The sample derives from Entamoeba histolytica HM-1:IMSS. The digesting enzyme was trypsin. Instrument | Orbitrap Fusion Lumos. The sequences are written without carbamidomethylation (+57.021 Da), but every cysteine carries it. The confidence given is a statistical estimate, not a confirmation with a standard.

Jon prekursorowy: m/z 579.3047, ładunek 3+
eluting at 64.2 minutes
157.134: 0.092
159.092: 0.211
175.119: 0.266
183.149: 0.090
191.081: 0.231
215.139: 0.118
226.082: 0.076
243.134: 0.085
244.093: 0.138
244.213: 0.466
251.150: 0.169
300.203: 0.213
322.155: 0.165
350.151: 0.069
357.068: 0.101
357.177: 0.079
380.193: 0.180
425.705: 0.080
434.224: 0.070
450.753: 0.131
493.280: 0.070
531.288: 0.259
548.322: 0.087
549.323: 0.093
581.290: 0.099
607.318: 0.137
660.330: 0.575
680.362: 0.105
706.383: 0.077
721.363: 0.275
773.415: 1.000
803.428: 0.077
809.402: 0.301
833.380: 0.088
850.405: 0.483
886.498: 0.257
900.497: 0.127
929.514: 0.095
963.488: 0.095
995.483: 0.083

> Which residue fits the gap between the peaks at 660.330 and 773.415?
That is a gap of 113.085, so it matches leucine or isoleucine (L/I) (residue mass 113.084).

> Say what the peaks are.
y1	175.119
y4	531.288
y5	660.330
y6	773.415
y7	886.498
b2	251.150
b3	380.193
b4	493.280
b5	607.318
b6	721.363
b7	850.405
b7^2	425.705
b8	963.488
y5-NH3^2	322.155
b7-NH3	833.380
EL-CO internal	215.139
NE-H2O internal	226.082
EL internal	243.134
NE internal	244.093
ELN internal	357.177

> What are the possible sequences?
{"LHELNNEIIENLER": "confident"}